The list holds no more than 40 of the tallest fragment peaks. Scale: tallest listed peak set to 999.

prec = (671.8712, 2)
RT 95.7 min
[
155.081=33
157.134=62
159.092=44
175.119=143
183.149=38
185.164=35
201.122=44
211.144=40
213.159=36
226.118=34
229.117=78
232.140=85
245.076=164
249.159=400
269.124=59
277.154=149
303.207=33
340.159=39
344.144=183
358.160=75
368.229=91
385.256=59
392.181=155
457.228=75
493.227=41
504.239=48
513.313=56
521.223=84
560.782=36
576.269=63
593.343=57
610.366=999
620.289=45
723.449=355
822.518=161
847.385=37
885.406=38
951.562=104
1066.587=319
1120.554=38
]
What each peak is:
y1 +R	175.119
y3 +PL	385.256
y5 +GA	513.313
y6 +P	610.366
y7 +L	723.449
y8 +V	822.518
y9 +E	951.562
y10 +D	1066.587
b2 +YL	277.154
b3 +D	392.181
b4 +E	521.223
b5 +V	620.289
y3-NH3	368.229
y6-NH3	593.343
a2	249.159
a4	493.227
internal-PG	155.081
internal-LP-CO	183.149
internal-VL-CO	185.164
internal-LD-CO	201.122
internal-LP	211.144
internal-VL	213.159
internal-PGA	226.118
internal-LD	229.117
internal-DE	245.076
internal-DEV	344.144
internal-LDE	358.160
internal-LDEV	457.228
Sequence: YLDEVLPGAPLR, 99%
Chemical formula: C62H99N15O18
Calculated mass: 1341.7293 Da
Precursor mass error: -1.0 ppm
Backbone bonds with an ion: 8 of 11
Protein: Glutathione S-transferase family protein (SPO2059, Q5LRR6)
Protein's organism: Ruegeria pomeroyi
Observed mass: 1341.728 Da
Order taken from the database: Y1-L2, G8-A9, P10-L11

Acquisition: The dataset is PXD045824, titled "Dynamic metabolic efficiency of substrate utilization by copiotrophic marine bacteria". Organisms in this study: Alteromonas macleodii and Ruegeria pomeroyi DSS-3. The sample: strain: DSS-3; material: cells; medium: acetate. Digested with trypsin. Recorded on Orbitrap Fusion.